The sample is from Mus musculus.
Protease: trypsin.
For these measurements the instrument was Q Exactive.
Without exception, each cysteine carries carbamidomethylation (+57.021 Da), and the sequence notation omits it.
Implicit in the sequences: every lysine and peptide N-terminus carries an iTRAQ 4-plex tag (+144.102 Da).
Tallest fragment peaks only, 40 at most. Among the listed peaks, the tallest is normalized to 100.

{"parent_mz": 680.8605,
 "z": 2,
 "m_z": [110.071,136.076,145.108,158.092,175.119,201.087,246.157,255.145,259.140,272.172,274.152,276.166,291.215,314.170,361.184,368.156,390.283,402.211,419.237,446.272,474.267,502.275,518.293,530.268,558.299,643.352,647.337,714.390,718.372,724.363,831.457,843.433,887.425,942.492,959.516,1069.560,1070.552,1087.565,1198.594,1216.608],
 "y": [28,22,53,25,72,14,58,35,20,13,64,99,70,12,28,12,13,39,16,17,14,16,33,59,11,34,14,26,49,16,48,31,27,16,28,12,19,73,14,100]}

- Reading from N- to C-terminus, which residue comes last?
  R, arginine.

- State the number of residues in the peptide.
  10 amino acid residues.

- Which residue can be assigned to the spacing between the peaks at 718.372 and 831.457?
  Here the gap is 113.085, a match for leucine or isoleucine (L/I) with its residue mass of 113.084.

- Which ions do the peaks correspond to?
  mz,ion
175.119,y1
276.166,y2
518.293,y4
647.337,y5
718.372,y6
831.457,y7
959.516,y8
1087.565,y9
274.152,b1
402.211,b2
530.268,b3
643.352,b4
714.390,b5
843.433,b6
158.092,y1-NH3
259.140,y2-NH3
942.492,y8-NH3
1069.560,y9-H2O
1070.552,y9-NH3
246.157,a1
502.275,a3
201.087,internal AE
314.170,internal LAE
145.108,intact tag

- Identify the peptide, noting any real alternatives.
  EQQLAEIETR (prob. 0.99)

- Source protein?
  BOS complex subunit NOMO1 (Nomo1, Q6GQT9), residues 700 to 709.

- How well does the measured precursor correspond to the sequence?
  The mass error is -3.8 ppm, as the calculated m/z is 680.8631.

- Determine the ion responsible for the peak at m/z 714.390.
  The signal at m/z 714.390 corresponds to b5, namely the first 5 residues (EQQLA), charge 1+.

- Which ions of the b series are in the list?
  b1, b2, b3, b4, b5 and b6.